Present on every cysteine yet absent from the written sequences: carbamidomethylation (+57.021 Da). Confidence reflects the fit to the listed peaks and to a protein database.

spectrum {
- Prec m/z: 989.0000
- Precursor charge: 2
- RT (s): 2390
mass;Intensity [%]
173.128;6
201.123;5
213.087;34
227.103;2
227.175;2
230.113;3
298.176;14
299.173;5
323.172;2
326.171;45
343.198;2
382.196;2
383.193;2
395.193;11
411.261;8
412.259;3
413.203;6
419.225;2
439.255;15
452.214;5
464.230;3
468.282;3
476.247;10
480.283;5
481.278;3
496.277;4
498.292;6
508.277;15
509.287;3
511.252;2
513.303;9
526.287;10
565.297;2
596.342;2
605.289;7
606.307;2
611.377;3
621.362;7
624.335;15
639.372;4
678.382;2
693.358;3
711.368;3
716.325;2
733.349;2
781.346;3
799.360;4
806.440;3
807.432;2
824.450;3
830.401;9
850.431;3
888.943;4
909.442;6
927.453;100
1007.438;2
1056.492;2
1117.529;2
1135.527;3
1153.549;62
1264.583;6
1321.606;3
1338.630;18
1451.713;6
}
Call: SLPDILGQPEPPQEGGSQK
Confidence in the match: almost certain
Modifications: none
Theoretical neutral mass: 1975.9851 Da
Bond coverage: 13 of 18
Measured neutral mass: 1975.985 Da
Order not shown by the fragments: S1-L2, G7-Q8, G16-K19
Matched peaks:
173.128	a2
201.123	b2
213.087	internal PD
227.103	internal PE
227.175	internal IL
298.176	b3
299.173	internal LGQ
323.172	internal PPQ
326.171	internal LPD
395.193	b4-H2O
412.259	internal ILGQ
413.203	b4
419.225	y4
439.255	internal LPDI
452.214	internal QPEP
464.230	y9++
476.247	y5
496.277	internal PDILG
498.292	a5
508.277	b5-H2O
526.287	b5
605.289	y6
611.377	a6
621.362	b6-H2O
624.335	internal PDILGQ
639.372	b6
678.382	b7-H2O
716.325	y7-NH3
733.349	y7
806.440	b8-H2O
807.432	b8-NH3
824.450	b8
830.401	y8
888.943	y17++
909.442	y9-H2O
927.453	y9
1056.492	y10
1135.527	y11-H2O
1153.549	y11
1264.583	y12-NH3
1321.606	y13-NH3
1338.630	y13
1451.713	y14

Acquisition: Sample conditions: run type: standard. Fragmentation type: HCD. Material: synthetic peptides.